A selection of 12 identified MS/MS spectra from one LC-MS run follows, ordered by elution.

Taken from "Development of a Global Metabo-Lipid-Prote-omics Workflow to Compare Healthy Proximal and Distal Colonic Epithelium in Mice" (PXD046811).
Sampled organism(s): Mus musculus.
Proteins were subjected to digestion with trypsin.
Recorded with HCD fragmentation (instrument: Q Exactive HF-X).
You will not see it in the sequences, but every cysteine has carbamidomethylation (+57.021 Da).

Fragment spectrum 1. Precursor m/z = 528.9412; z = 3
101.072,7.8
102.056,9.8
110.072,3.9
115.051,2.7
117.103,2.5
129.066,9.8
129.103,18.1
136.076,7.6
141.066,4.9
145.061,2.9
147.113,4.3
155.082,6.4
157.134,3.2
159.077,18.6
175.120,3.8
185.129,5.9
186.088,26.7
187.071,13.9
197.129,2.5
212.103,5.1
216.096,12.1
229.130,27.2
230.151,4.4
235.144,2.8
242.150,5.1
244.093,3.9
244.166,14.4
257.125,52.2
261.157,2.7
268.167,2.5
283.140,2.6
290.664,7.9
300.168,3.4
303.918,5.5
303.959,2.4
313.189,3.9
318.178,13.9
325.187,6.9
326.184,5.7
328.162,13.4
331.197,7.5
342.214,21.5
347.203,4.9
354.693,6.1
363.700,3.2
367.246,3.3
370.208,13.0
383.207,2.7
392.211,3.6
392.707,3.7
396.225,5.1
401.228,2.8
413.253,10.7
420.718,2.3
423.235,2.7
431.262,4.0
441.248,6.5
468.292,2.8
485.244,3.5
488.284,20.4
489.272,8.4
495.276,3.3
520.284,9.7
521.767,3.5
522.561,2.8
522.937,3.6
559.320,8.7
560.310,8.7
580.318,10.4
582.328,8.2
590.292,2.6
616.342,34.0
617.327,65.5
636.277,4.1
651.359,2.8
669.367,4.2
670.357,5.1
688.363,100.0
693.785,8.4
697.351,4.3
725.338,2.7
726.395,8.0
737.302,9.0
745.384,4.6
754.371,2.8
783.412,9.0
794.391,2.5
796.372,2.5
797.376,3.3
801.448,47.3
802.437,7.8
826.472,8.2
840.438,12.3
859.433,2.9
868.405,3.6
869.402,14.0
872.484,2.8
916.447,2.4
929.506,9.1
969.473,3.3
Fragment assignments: 147.113 [y1] | 261.157 [y3] | 318.178 [y4] | 431.262 [y5] | 488.284 [y6] | 559.320 [y7] | 616.342 [y8] | 745.384 [y9] | 859.433 [y11] | 916.447 [y12] | 367.246 [b3] | 468.292 [b4] | 582.328 [b6] | 669.367 [b7] | 726.395 [b8] | 363.700 [b8++] | 783.412 [b9] | 392.211 [b9++] | 840.438 [b10] | 420.718 [b10++] | 969.473 [b11] | 485.244 [b11++] | 129.103 [y1-H2O] | 300.168 [y4-H2O] | 392.707 [y10-H2O++] | 175.120 [b3-H2O++] | 651.359 [b7-H2O] | 326.184 [b7-H2O++] | 354.693 [b8-H2O++] | 383.207 [b9-H2O++] | 522.937 [precursor-H2O+++] | 216.096 [int TGG] | 242.150 [int AGL] | 244.093 [int GGE] | 102.056 [Imm-E]
Peptide: RPITGGSGGGEGAGLGGGK
Est. probability: 99%
Molecular formula: C64H109N23O24 | Share of listed intensity explained: 26% | Protein's organism: Mus musculus
Probably mixed in: GAGAIAGASASPK, 2+, precursor 529.29. Ions: 129.066 [b2] | 186.088 [b3] | 244.166 [y2] | 257.125 [b4] | 331.197 [y3] | 370.208 [b5] | 441.248 [b6] | 617.327 [y7] | 688.363 [y8] | 801.448 [y9] | 872.484 [y10] | 929.506 [y11]

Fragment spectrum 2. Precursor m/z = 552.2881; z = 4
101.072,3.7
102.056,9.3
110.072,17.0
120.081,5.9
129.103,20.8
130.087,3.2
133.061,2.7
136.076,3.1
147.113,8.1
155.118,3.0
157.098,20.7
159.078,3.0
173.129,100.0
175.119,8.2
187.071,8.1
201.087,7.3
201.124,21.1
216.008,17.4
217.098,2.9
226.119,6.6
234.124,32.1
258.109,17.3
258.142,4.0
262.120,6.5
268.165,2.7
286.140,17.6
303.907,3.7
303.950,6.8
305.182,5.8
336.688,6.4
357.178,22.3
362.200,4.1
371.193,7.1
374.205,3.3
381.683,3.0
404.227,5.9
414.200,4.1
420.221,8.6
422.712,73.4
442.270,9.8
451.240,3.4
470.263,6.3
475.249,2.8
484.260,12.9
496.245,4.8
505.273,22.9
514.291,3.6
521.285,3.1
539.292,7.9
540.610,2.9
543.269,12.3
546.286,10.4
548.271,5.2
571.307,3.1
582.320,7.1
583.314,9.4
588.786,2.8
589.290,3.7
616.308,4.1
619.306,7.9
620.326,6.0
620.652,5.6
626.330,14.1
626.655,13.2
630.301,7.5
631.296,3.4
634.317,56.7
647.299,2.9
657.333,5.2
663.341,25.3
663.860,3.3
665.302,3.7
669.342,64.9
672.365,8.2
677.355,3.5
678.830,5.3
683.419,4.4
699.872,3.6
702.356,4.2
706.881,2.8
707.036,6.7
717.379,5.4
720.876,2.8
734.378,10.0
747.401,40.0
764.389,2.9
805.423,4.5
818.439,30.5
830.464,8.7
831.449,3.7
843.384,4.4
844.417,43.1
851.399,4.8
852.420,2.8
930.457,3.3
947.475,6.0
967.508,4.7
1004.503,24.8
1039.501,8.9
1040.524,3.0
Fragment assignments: 147.113 [y1] | 305.182 [y3] | 539.292 [y5] | 967.508 [y8] | 484.260 [y8++] | 582.320 [y10++] | 583.314 [y15+++] | 626.330 [y16+++] | 669.342 [y17+++] | 707.036 [y18+++] | 201.124 [b2] | 129.103 [y1-H2O] | 130.087 [y1-NH3] | 521.285 [y5-H2O] | 475.249 [y8-H2O++] | 672.365 [y12-H2O++] | 414.200 [b7-H2O++] | 173.129 [a2] | 102.056 [Imm-E] | 110.072 [Imm-H] | 136.076 [Imm-Y]
Peptide: SLEEERTPTPVHYKPHGTK
Est. probability: 99%
Molecular formula: C97H152N28O31 | Share of listed intensity explained: 30% | Protein's organism: Mus musculus

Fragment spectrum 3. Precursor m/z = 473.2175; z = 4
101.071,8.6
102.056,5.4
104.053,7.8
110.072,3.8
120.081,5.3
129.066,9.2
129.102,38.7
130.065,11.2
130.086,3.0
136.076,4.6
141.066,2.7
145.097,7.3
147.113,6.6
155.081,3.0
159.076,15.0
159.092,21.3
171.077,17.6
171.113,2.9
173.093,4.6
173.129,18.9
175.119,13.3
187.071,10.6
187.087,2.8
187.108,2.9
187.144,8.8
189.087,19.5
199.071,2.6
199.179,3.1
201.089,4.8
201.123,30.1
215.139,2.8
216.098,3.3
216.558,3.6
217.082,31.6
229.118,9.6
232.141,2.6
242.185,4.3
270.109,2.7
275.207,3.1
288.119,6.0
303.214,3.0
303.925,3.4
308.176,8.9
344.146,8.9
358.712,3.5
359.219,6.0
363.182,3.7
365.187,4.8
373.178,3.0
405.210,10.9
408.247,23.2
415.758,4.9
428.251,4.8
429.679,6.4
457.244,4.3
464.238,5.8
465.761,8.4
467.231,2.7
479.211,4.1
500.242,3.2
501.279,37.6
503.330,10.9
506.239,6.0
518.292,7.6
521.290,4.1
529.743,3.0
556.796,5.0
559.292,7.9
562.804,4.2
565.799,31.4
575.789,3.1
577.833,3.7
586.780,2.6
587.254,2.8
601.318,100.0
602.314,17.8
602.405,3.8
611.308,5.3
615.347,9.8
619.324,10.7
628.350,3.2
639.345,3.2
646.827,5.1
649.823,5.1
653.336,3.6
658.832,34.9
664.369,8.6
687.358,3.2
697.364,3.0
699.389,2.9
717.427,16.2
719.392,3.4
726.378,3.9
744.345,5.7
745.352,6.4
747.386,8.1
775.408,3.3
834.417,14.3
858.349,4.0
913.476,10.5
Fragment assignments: 175.119 [y1] | 232.141 [y2] | 363.182 [y3] | 500.242 [y4] | 858.349 [y7] | 429.679 [y7++] | 479.211 [y8++] | 529.743 [y9++] | 587.254 [y10++] | 102.056 [Imm-E] | 104.053 [Imm-M] | 110.072 [Imm-H] | 159.092 [Imm-W]
Peptide: KVEWSSDTVDNEHMGR
Est. probability: 90%
Molecular formula: C78H120N24O29S | Share of listed intensity explained: 9% | Protein's organism: Mus musculus

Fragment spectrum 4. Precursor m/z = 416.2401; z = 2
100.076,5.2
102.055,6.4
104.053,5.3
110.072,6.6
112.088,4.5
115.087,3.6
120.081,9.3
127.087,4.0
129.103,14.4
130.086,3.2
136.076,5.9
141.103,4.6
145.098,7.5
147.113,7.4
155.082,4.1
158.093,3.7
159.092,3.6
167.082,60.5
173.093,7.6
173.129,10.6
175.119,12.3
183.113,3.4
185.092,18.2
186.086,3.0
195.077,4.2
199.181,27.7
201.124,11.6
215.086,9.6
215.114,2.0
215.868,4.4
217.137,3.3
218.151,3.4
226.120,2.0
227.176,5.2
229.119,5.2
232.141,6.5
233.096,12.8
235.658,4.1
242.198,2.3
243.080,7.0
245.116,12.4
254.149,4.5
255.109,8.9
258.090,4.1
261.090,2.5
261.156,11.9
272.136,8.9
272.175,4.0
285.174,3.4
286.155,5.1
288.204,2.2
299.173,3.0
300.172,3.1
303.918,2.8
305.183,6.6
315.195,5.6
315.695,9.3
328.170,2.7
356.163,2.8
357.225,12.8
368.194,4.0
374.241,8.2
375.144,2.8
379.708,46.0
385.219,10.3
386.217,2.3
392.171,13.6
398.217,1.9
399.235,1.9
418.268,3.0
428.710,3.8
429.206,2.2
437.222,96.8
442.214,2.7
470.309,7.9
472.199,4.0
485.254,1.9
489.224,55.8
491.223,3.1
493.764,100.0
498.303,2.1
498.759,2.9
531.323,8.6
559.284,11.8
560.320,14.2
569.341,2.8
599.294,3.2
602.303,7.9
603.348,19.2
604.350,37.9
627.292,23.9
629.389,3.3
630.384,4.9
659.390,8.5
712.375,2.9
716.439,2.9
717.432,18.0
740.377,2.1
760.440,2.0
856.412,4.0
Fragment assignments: 147.113 [y1] | 261.156 [y2] | 374.241 [y3] | 560.320 [y4] | 659.390 [y5] | 760.440 [y6] | 173.093 [b2] | 129.103 [y1-H2O] | 130.086 [y1-NH3] | 155.082 [b2-H2O] | 254.149 [b3-H2O] | 145.098 [a2] | 159.092 [Imm-W]
Peptide: ATVWINK
Est. probability: 90%
Molecular formula: C39H62N10O10 | Share of listed intensity explained: 10% | Protein's organism: Mus musculus

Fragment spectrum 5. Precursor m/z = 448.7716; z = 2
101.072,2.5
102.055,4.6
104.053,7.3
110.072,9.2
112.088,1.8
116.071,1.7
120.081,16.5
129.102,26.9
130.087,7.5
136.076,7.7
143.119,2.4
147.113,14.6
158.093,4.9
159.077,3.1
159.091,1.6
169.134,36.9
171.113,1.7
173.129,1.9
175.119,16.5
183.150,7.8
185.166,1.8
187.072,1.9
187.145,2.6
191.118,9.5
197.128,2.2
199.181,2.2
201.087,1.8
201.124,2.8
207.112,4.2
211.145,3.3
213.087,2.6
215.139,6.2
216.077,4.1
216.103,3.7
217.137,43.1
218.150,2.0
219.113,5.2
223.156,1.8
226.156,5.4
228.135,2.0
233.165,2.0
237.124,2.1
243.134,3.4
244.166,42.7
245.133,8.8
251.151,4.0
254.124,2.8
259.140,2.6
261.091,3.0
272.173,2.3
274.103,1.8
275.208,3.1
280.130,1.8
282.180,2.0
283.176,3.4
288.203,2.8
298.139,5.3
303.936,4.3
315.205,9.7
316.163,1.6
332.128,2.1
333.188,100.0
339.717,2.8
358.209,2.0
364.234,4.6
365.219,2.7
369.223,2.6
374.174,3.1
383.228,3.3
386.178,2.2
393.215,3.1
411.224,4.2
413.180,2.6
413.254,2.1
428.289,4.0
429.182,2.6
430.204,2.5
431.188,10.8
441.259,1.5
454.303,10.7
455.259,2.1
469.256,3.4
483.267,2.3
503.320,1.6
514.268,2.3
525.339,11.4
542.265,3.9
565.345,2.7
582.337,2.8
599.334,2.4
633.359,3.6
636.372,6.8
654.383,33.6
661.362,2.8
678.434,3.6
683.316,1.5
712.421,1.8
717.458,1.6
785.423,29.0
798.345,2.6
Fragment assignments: 147.113 [y1] | 218.150 [y2] | 315.205 [y3] | 428.289 [y4] | 565.345 [y5] | 283.176 [y5++] | 678.434 [y6] | 339.717 [y6++] | 413.254 [y7++] | 219.113 [b2] | 469.256 [b4] | 582.337 [b5] | 129.102 [y1-H2O] | 130.087 [y1-NH3] | 201.124 [y2-NH3] | 191.118 [a2] | 441.259 [a4] | 110.072 [Imm-H] | 120.081 [Imm-F]
Peptide: AFLHIPAK
Est. probability: 90%
Molecular formula: C44H69N11O9 | Share of listed intensity explained: 19% | Protein's organism: Mus musculus
Probably mixed in: IMEAPIPK, 2+, precursor 449.76. Ions: 244.166 [y2] | 245.133 [b2] | 374.174 [b3] | 454.303 [y4] | 525.339 [y5] | 542.265 [b5] | 654.383 [y6] | 785.423 [y7]

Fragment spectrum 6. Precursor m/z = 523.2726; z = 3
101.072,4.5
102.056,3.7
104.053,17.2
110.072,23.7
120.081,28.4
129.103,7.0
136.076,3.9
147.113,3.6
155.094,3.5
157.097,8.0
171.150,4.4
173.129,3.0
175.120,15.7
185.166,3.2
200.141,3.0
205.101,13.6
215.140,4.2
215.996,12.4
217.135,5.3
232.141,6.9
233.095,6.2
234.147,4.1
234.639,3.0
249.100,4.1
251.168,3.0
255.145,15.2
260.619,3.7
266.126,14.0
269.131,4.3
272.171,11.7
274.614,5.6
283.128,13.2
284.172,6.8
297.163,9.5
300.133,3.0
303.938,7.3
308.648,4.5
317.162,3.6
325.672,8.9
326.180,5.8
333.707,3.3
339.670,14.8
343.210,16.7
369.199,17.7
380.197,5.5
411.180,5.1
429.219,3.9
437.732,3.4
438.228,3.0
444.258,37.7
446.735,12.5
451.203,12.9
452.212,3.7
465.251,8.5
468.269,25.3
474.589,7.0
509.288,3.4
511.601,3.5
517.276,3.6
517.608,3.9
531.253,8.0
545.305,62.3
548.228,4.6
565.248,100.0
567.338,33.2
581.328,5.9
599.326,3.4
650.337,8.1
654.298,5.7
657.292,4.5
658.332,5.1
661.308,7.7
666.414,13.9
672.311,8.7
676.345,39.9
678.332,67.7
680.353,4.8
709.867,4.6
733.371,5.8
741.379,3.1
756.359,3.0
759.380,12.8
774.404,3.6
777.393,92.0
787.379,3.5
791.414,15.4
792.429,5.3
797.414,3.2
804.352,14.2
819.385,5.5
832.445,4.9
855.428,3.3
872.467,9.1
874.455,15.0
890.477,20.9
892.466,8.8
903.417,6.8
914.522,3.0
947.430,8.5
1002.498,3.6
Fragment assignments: 175.120 [y1] | 272.171 [y2] | 343.210 [y3] | 444.258 [y4] | 545.305 [y5] | 676.345 [y6] | 777.393 [y7] | 890.477 [y8] | 266.126 [b2] | 451.203 [b4] | 565.248 [b5] | 283.128 [b5++] | 678.332 [b6] | 339.670 [b6++] | 791.414 [b7] | 892.466 [b8] | 446.735 [b8++] | 255.145 [y2-NH3] | 326.180 [y3-NH3] | 658.332 [y6-H2O] | 759.380 [y7-H2O] | 380.197 [y7-H2O++] | 872.467 [y8-H2O] | 249.100 [b2-NH3] | 548.228 [b5-NH3] | 274.614 [b5-NH3++] | 661.308 [b6-NH3] | 874.455 [b8-H2O] | 437.732 [b8-H2O++] | 438.228 [b8-NH3++] | 650.337 [a6] | 205.101 [int TM-CO] | 215.140 [int LT] | 233.095 [int TM] | 300.133 [int GQN] | 101.072 [Imm-Q] | 104.053 [Imm-M] | 110.072 [Imm-H]
Peptide: HQGQNLLTMTTAPR
Est. probability: 99%
Molecular formula: C65H110N22O21S | Share of listed intensity explained: 64% | Protein's organism: Mus musculus

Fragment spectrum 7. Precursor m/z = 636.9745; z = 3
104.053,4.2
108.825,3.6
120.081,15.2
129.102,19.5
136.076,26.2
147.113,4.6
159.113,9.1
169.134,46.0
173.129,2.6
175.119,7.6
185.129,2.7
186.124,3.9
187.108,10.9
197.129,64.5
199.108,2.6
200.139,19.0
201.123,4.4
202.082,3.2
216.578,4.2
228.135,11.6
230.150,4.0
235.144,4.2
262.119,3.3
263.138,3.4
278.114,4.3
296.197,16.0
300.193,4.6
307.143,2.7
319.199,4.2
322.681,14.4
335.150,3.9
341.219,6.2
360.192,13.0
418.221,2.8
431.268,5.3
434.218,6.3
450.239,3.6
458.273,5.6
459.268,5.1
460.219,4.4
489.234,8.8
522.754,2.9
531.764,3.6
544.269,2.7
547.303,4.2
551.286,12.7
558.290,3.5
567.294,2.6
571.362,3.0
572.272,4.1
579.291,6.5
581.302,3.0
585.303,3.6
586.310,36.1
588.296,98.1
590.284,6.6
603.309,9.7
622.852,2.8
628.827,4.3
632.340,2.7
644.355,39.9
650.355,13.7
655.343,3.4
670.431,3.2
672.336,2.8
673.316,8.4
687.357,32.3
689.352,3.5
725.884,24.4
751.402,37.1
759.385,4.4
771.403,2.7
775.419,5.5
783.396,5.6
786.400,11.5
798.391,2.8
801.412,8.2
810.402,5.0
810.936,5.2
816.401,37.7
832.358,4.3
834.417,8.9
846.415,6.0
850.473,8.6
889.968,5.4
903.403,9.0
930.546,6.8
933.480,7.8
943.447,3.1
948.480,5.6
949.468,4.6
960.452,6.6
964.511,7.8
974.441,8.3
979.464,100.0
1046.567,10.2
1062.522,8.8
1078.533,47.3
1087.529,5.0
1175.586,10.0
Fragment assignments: 175.119 [y1] | 335.150 [y2] | 434.218 [y3] | 547.303 [y4] | 644.355 [y5] | 322.681 [y5++] | 759.385 [y6] | 846.415 [y7] | 960.452 [y8] | 558.290 [b5] | 673.316 [b6] | 786.400 [b7] | 949.468 [b8] | 136.076 [Imm-Y]
Peptide: NKSEVDLYNSDPLVCR
Est. probability: 90%
Molecular formula: C80H129N23O29S | Share of listed intensity explained: 13% | Protein's organism: Mus musculus
Probably mixed in: VPVYETPAGWR, 2+, precursor 637.83. Ions: 197.129 [b2] | 296.197 [b3] | 418.221 [y3] | 586.310 [y5] | 687.357 [y6] | 689.352 [b6] | 816.401 [y7] | 979.464 [y8] | 1078.533 [y9] | 1175.586 [y10]

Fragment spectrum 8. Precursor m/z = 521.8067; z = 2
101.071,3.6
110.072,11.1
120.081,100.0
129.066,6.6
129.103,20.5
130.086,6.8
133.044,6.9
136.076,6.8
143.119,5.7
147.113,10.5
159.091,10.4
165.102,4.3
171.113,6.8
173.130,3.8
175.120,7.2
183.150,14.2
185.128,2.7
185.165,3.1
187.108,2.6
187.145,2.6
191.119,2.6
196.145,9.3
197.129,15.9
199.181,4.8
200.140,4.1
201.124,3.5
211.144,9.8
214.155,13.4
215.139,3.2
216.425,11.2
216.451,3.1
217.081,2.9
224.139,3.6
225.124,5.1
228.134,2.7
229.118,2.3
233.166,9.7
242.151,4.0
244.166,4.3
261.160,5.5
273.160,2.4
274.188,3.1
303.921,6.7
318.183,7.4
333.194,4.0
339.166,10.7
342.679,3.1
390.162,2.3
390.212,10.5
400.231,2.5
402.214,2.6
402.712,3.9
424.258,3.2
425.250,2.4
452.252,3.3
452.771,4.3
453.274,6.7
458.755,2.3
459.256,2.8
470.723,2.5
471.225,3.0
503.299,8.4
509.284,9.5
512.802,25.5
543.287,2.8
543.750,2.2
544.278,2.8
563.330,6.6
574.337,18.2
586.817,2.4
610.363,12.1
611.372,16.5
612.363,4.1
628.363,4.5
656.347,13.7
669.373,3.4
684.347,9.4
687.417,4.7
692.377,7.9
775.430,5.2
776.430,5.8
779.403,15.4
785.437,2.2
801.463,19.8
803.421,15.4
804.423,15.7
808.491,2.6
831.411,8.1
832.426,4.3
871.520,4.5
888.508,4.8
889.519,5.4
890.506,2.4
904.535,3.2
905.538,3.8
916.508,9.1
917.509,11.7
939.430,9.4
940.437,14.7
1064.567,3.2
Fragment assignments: 147.113 [y1] | 333.194 [y2] | 390.212 [y3] | 503.299 [y4] | 574.337 [y5] | 687.417 [y6] | 801.463 [y7] | 242.151 [b2] | 129.103 [y1-H2O] | 130.086 [y1-NH3] | 224.139 [b2-H2O] | 225.124 [b2-NH3] | 339.166 [b3-NH3] | 452.252 [b4-NH3] | 101.071 [a1] | 214.155 [a2] | 512.802 [precursor-H2O++] | 159.091 [Imm-W]
Peptide: QINIALGWK
Est. probability: 99%
Molecular formula: C49H79N13O12 | Share of listed intensity explained: 24% | Protein's organism: Mus musculus

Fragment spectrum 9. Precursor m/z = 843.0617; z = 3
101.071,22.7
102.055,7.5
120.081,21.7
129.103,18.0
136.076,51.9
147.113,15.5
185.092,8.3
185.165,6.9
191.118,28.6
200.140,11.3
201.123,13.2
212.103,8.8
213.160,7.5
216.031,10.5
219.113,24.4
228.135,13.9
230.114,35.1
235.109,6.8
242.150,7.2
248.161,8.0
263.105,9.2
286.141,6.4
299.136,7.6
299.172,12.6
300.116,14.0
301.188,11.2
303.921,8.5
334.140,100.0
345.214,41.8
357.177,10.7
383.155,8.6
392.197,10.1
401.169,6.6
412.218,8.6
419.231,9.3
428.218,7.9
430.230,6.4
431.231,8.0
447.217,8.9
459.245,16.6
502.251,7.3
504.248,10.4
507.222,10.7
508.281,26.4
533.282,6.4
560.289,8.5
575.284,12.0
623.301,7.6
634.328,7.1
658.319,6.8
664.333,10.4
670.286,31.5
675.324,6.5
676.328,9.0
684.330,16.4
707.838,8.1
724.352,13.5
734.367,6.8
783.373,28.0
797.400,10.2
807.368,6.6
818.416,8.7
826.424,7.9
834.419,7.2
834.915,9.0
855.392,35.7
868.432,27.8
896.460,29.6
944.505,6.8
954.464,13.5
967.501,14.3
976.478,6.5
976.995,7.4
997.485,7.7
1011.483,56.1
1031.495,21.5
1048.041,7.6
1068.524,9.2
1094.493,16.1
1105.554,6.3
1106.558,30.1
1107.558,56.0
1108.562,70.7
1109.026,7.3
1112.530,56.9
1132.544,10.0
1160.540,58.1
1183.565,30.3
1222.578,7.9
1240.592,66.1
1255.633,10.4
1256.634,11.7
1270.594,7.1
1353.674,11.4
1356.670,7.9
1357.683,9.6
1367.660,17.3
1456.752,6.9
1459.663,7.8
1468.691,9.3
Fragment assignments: 147.113 [y1] | 392.197 [y3] | 507.222 [y4] | 670.286 [y5] | 783.373 [y6] | 896.460 [y7] | 967.501 [y8] | 1068.524 [y9] | 1183.565 [y10] | 1270.594 [y11] | 1367.660 [y12] | 684.330 [y12++] | 634.328 [b5] | 797.400 [b6] | 868.432 [b7] | 1031.495 [b8] | 1160.540 [b9] | 1459.663 [b12] | 129.103 [y1-H2O] | 675.324 [y12-H2O++] | 807.368 [b14-H2O++] | 1132.544 [a9] | 401.169 [int PSDT] | 102.055 [Imm-E] | 136.076 [Imm-Y]
Peptide: YSNRLYAYEPSDTALLYDNMK
Est. probability: 90%
Molecular formula: C113H167N27O37S | Share of listed intensity explained: 27% | Protein's organism: Mus musculus
Probably mixed in: AFDLGATGVMTDYPTK, 2+, precursor 843.91. Ions: 219.113 [b2] | 248.161 [y2] | 334.140 [b3] | 345.214 [y3] | 504.248 [b5] | 508.281 [y4] | 575.284 [b6] | 623.301 [y5] | 676.328 [b7] | 724.352 [y6] | 855.392 [y7] | 954.464 [y8] | 1011.483 [y9] | 1112.530 [y10] | 1240.592 [y12] | 1353.674 [y13] | 1468.691 [y14]

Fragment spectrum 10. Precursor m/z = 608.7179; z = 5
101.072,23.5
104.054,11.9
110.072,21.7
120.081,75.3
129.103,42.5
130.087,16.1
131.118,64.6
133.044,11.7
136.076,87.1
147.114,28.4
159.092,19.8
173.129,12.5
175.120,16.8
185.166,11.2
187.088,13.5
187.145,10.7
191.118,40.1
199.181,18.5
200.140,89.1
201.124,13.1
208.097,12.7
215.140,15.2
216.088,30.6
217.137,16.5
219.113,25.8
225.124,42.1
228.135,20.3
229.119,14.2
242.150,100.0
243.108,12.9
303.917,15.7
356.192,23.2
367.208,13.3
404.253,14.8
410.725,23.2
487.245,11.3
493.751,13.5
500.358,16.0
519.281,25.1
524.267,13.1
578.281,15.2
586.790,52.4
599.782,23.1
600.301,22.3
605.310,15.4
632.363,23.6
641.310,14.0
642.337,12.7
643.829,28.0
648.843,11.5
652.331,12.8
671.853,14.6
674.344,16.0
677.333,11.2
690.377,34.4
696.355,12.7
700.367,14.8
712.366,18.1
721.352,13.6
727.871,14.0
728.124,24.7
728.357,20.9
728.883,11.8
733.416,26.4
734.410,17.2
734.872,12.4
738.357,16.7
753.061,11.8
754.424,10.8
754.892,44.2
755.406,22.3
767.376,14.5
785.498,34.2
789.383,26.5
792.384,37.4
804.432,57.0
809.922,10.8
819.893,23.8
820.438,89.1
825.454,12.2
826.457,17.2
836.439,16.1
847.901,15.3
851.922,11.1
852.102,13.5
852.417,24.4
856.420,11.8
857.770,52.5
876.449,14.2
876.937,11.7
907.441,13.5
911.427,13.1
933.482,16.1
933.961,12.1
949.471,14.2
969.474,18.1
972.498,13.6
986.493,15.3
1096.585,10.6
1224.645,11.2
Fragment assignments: 147.114 [y1] | 404.253 [y3] | 519.281 [y4] | 632.363 [y5] | 733.416 [y6] | 367.208 [y6++] | 820.438 [y7] | 410.725 [y7++] | 1096.585 [y9] | 1224.645 [y11] | 809.922 [y15++] | 753.061 [y21+++] | 857.770 [y24+++] | 933.482 [y26+++] | 242.150 [b2] | 356.192 [b3] | 851.922 [b16++] | 972.498 [b19++] | 129.103 [y1-H2O] | 130.087 [y1-NH3] | 225.124 [b2-NH3] | 605.310 [precursor-NH3^5] | 101.072 [Imm-Q] | 104.054 [Imm-M] | 110.072 [Imm-H] | 136.076 [Imm-Y]
Peptide: IQNIGEQGHM[+15.9949]ALLGHSLGAYISTLDKEK
Est. probability: 99%
Molecular formula: C132H215N37O43S | Share of listed intensity explained: 33% | Protein's organism: Mus musculus

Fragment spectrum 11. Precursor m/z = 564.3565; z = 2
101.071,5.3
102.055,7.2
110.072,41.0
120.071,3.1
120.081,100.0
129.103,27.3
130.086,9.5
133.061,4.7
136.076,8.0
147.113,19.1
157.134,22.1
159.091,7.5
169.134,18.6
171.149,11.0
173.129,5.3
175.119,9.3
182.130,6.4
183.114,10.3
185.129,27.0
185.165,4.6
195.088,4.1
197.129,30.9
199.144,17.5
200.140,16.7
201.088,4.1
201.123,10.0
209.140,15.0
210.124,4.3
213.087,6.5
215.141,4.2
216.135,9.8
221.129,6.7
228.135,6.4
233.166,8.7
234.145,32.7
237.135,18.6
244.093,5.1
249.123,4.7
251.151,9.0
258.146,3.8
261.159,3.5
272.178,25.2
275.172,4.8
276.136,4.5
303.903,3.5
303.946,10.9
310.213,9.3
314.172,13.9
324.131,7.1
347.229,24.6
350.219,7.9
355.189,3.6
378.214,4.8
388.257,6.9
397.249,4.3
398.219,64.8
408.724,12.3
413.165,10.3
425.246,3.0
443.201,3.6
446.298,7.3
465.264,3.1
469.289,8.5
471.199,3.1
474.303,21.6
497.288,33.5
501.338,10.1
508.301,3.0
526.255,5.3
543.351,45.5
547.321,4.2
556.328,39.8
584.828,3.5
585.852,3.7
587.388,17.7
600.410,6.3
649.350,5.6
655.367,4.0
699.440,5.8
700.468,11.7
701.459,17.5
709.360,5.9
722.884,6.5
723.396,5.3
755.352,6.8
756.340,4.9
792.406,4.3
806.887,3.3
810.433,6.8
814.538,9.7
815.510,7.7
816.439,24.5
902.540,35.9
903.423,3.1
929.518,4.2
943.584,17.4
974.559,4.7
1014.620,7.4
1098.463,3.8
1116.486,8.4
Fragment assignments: 147.113 [y1] | 275.172 [y2] | 388.257 [y3] | 501.338 [y4] | 600.410 [y5] | 701.459 [y6] | 814.538 [y7] | 943.584 [y8] | 1014.620 [y9] | 185.129 [b2] | 314.172 [b3] | 129.103 [y1-H2O] | 130.086 [y1-NH3] | 258.146 [y2-NH3] | 157.134 [a2] | 101.071 [Imm-Q] | 102.055 [Imm-E]
Peptide: LAELTVLLQK
Est. probability: 90%
Molecular formula: C52H94N12O15 | Share of listed intensity explained: 18% | Protein's organism: Mus musculus

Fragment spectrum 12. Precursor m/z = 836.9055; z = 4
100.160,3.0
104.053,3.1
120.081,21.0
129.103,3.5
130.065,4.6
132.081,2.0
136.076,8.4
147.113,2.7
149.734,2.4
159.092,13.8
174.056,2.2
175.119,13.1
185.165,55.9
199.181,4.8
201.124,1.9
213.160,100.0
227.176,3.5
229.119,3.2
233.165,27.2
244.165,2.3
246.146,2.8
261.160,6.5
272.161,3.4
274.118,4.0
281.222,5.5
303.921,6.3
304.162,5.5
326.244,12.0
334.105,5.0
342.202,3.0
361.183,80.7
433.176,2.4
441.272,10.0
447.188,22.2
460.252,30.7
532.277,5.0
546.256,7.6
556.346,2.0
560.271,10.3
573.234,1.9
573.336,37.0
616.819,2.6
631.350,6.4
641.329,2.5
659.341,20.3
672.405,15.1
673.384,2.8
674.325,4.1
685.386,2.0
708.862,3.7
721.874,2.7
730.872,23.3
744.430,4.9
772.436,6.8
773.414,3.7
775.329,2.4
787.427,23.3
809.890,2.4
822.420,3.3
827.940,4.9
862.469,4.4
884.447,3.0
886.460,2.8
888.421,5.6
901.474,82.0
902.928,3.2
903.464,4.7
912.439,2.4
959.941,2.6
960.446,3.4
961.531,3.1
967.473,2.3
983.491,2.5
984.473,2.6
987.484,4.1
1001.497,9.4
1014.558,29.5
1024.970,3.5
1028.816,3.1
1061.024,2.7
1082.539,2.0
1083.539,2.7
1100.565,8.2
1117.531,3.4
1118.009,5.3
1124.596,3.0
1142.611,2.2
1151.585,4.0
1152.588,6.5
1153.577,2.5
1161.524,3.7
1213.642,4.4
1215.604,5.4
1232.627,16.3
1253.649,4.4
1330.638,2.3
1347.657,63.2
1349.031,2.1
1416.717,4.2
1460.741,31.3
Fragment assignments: 147.113 [y1] | 862.469 [y7] | 961.531 [y8] | 1124.596 [y9] | 1253.649 [y10] | 1416.717 [y11] | 708.862 [y11++] | 822.420 [y14++] | 1061.024 [y19++] | 1028.816 [y27+++] | 261.160 [b2] | 129.103 [y1-H2O] | 1001.497 [y18-H2O++] | 233.165 [a2] | 104.053 [Imm-M] | 120.081 [Imm-F] | 136.076 [Imm-Y]
Peptide: FINDYGTHYITSGTMGGIYEYVMVLDKEK
Est. probability: 90%
Molecular formula: C152H226N34O47S2 | Share of listed intensity explained: 11% | Protein's organism: Mus musculus